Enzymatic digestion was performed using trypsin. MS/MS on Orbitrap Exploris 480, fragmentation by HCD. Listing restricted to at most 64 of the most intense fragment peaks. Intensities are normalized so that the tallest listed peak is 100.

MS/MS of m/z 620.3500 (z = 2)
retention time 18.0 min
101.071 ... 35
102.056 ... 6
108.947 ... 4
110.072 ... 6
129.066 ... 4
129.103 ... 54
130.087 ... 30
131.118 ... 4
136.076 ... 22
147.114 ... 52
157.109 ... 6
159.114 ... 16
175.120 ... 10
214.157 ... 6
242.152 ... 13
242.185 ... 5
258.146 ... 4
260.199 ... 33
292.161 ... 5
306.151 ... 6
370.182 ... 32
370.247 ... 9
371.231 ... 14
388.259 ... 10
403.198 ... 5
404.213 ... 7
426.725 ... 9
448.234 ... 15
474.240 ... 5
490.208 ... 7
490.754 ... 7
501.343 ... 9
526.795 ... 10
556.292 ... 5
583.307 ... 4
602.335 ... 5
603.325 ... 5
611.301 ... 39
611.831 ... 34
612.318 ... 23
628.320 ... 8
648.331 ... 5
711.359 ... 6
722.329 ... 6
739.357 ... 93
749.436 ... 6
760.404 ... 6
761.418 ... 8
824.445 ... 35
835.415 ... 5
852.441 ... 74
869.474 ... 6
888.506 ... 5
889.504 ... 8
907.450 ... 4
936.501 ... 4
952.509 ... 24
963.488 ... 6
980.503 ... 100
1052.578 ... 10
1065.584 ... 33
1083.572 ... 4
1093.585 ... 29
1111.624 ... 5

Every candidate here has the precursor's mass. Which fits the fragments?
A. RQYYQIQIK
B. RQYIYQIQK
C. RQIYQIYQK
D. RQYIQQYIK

A, that is, RQYYQIQIK. Matched b and y ions per candidate: 14 for A, 7 for B, 3 for C and 7 for D.

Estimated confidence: 99%
Fragment ions: y1 at 147.114; y2 at 260.199; y3 at 388.259; y4 at 501.343; b3 at 448.234; b4 at 611.301; b4++ at 306.151; b5 at 739.357; b5++ at 370.182; b6 at 852.441; b6++ at 426.725; b7 at 980.503; b7++ at 490.754; b8 at 1093.585; y1-H2O at 129.103; y1-NH3 at 130.087; y3-H2O at 370.247; y3-NH3 at 371.231; b5-NH3 at 722.329; b6-NH3 at 835.415; a4 at 583.307; a5 at 711.359; a6 at 824.445; a7 at 952.509; a8 at 1065.584; precursor-NH3++ at 611.831; internal QI-CO at 214.157; internal QI at 242.152; Imm-Q at 101.071; Imm-Y at 136.076